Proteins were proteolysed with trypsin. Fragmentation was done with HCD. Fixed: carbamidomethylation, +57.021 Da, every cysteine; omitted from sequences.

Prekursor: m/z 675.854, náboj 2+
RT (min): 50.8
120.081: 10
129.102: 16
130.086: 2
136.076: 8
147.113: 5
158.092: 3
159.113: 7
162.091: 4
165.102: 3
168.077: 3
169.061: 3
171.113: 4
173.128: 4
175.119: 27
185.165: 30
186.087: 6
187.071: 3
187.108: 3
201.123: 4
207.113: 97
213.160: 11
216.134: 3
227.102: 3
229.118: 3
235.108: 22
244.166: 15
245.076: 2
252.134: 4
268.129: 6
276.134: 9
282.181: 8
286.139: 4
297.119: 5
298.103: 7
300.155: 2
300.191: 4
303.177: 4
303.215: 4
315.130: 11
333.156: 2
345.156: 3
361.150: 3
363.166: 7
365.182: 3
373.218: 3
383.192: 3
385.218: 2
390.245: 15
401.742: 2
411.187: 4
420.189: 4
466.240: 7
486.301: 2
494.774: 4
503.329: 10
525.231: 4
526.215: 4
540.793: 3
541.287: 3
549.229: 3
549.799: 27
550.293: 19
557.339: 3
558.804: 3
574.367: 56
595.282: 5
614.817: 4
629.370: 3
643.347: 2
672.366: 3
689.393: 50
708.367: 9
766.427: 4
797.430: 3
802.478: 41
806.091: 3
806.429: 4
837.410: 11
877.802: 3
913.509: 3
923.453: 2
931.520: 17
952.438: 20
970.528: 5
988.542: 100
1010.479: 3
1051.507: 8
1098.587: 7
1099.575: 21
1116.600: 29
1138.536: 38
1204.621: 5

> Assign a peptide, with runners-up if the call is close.
SFQGEIDALSKR
Estimated probability: 99%

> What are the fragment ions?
{"y(9)": 988.542, "a(2)": 207.113, "y(5)": 574.367, "y(6)": 689.393, "y(7)": 802.478, "y(10)": 1116.600, "y(1)": 175.119, "y(10)-H2O^2": 549.799, "b(2)": 235.108, "y(10)-NH3": 1099.575, "y(10)-NH3^2": 550.293, "y(8)": 931.520, "y(3)": 390.245, "QGE internal": 315.130, "y(4)": 503.329, "immonium F": 120.081, "FQ internal": 276.134, "y(10)-H2O": 1098.587, "b(3)": 363.166, "QG internal": 186.087, "QGE-H2O internal": 297.119, "y(9)-H2O": 970.528, "b(4)": 420.189, "y(2)": 303.215, "y(9)^2": 494.774, "LS internal": 201.123, "LS-CO internal": 173.128, "y(5)-NH3": 557.339, "b(5)": 549.229, "SK internal": 216.134, "ID internal": 229.118, "y(1)-NH3": 158.092, "GE-H2O internal": 169.061, "y(10)^2": 558.804, "y(6)-NH3": 672.366, "y(3)-NH3": 373.218, "b(3)-H2O": 345.156, "y(8)-H2O": 913.509, "GE internal": 187.071, "y(7)^2": 401.742, "GEI internal": 300.155, "y(4)-NH3": 486.301, "FQG internal": 333.156}

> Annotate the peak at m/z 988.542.
The ion observed at m/z 988.542 is y(9). It represents the last 9 residues (GEIDALSKR), charge 1+.